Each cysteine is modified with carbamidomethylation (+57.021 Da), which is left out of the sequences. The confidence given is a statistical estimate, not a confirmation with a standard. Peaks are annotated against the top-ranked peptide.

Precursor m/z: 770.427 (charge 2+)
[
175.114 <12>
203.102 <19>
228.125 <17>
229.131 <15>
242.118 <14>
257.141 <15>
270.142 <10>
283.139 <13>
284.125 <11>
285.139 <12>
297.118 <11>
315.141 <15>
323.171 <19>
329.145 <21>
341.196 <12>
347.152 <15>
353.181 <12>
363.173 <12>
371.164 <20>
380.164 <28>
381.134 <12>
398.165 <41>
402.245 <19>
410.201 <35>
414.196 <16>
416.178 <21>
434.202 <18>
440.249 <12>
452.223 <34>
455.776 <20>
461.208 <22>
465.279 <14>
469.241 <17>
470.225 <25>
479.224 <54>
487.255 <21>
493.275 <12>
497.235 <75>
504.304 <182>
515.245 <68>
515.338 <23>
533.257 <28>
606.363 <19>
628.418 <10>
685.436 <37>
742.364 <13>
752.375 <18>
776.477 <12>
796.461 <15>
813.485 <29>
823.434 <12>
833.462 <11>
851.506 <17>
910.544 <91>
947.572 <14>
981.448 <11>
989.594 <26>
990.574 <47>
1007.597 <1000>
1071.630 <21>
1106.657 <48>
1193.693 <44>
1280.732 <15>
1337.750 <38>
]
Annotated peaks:
b(2) 203.102
b(3)-H2O 242.118
internal PQG 283.139
internal PPQ 323.171
b(4)-H2O 329.145
b(4) 347.152
y(4) 402.245
b(5)-H2O 416.178
y(9)(2+) 455.776
internal PPQGL 493.275
y(10)(2+) 504.304
b(6)-H2O 515.245
y(5) 515.338
b(6) 533.257
internal PPQGLL 606.363
y(6) 628.418
y(7) 685.436
y(8)-NH3 796.461
y(8) 813.485
y(9) 910.544
y(10)-NH3 990.574
y(10) 1007.597
y(11) 1106.657
y(12) 1193.693
y(13) 1280.732
y(14) 1337.750
Best candidate: TTGSSVPPQGLLGLGR
Confidence: firm
Mods: none
Calculated monoisotopic mass: 1538.8417 Da
Matched intensity: 71%
Cleavages seen: 11 of 15
Precursor neutral mass: 1538.839 Da
Order not shown by the fragments: G13-R16

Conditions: Proteolytic enzyme: trypsin. Acquisition was done on TripleTOF 5600.